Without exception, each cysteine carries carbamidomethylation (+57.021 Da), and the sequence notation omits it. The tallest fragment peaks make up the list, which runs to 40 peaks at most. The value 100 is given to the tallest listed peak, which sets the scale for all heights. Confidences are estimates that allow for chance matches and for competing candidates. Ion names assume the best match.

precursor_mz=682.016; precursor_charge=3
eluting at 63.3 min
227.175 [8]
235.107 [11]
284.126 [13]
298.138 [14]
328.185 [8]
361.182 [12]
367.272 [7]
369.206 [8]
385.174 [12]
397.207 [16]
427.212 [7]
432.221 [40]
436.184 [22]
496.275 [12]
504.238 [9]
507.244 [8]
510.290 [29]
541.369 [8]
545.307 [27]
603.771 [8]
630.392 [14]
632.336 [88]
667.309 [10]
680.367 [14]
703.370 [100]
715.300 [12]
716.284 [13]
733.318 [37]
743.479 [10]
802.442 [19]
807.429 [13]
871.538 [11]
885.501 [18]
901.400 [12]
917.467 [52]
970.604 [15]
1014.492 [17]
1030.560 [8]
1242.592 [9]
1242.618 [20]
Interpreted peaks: {"361.182": "y3 +ADR", "432.221": "y4 +A", "545.307": "y5 +I", "632.336": "y6 +S", "703.370": "y7 +A", "802.442": "y8 +V", "917.467": "y9 +D", "1030.560": "y10 +L", "235.107": "b2 +SF", "436.184": "b4 +NS", "733.318": "b7 +PAE", "901.400": "b9 +PA", "1014.492": "b10 +L", "1242.592": "b12 +LD", "715.300": "b7-H2O", "716.284": "b7-NH3", "227.175": "internal LL", "298.138": "internal PAE", "328.185": "internal LDV", "385.174": "internal SPAE", "510.290": "internal PALLD"}
Putative peptide: SFNSPAEPALLDVASIAADR
Match confidence: 0.99
Other candidates: none close
Modifications: none
Elemental formula: C89H142N24O31
Monoisotopic mass: 2043.0273 Da
Residues the ladder does not order: S1-F2, N3-S4, P5-E7, P8-A9, A18-R20

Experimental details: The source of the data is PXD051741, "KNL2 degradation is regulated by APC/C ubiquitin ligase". Sample organism: Arabidopsis thaliana. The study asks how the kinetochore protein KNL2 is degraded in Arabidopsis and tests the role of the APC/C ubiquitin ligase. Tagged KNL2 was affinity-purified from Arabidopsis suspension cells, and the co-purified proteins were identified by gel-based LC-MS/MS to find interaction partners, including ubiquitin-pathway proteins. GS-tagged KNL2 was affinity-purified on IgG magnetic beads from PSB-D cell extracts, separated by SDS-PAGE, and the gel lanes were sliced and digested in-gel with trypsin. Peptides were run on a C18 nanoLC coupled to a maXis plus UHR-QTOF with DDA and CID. Sample details: extract: IgG bead affinity purification, in-gel tryptic digest. The digestion used trypsin. Spectrometer: maXis.